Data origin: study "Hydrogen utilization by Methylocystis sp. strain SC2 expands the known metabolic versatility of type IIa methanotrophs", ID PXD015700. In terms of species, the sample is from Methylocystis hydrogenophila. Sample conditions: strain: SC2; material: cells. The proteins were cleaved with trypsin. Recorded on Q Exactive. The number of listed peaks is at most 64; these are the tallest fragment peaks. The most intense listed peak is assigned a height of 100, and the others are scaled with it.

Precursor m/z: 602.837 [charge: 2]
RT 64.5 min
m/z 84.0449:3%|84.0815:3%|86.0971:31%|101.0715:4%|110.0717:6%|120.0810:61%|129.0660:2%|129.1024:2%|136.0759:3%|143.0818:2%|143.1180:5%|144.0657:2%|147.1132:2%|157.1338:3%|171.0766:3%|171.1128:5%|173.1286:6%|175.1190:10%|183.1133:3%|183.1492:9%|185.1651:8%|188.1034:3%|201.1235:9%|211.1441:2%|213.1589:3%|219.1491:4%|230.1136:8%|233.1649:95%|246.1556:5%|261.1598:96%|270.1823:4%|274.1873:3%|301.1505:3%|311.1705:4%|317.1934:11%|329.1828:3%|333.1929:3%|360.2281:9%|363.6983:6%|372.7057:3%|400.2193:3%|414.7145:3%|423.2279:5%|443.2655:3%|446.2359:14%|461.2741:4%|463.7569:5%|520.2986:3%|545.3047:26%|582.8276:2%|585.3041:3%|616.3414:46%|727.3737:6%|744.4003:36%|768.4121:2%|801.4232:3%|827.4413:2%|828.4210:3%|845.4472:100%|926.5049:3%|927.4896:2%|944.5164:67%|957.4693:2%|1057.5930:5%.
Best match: FLVTQAVEAAR (confidence 99%)
Modifications: none | Formula: C54H89N15O16 | Theoretical neutral mass: 1203.6612 Da | Intensity explained: 91% | Backbone bonds with an ion: 10 of 10 | Neutral mass: 1203.659 Da
Fragment assignments:
immonium E-H2O 84.0449
immonium L/I 86.0971
immonium Q 101.0715
immonium F 120.0810
int AA 143.0818
int AV-CO 143.1180
int AV 171.1128
int VT-CO 173.1286
y1 175.1190
int VT-H2O 183.1133
int LV-CO 185.1651
int VT 201.1235
int LV 213.1589
int TQ 230.1136
a2 233.1649
y2 246.1556
b2 261.1598
int TQA 301.1505
int VTQ-H2O 311.1705
y3 317.1934
int VTQ 329.1828
b3 360.2281
y7-H2O++ 363.6983
y7++ 372.7057
int VTQA 400.2193
y8-NH3++ 414.7145
y8++ 423.2279
b4-H2O 443.2655
y4 446.2359
b4 461.2741
y9-H2O++ 463.7569
y10-H2O++ 520.2986
y5 545.3047
y6 616.3414
y7-NH3 727.3737
y7 744.4003
y8-H2O 827.4413
y8-NH3 828.4210
y8 845.4472
y9-H2O 926.5049
y9-NH3 927.4896
y9 944.5164
y10 1057.5930